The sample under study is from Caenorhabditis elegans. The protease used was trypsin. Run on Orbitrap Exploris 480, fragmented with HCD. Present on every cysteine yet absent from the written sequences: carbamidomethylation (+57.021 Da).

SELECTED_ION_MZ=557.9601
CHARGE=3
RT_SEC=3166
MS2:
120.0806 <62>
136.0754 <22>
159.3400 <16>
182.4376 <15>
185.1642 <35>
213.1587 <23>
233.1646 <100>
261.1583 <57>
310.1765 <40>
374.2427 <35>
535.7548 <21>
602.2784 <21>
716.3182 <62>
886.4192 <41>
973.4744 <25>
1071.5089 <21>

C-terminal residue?
K (lysine).

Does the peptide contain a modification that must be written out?
Nope.

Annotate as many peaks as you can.
| m/z | ion |
|---|---|
| 310.18 | y2 +YK |
| 602.28 | y4 +YE |
| 716.32 | y5 +N |
| 886.42 | y7 +GL |
| 973.47 | y8 +S |
| 535.75 | y9++ +P |
| 261.16 | b2 +LF |
| 374.24 | b3 +L |
| 233.16 | a2 |
| 185.16 | internal-LV-CO |
| 213.16 | internal-LV |
| 120.08 | imm F |
| 136.08 | imm Y |

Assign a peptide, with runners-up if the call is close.
LFLVEPSGLNYEYK
ID confidence: very high

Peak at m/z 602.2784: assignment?
The peak at m/z 602.2784 belongs to y4, i.e. the last 4 residues (YEYK), charge 1+.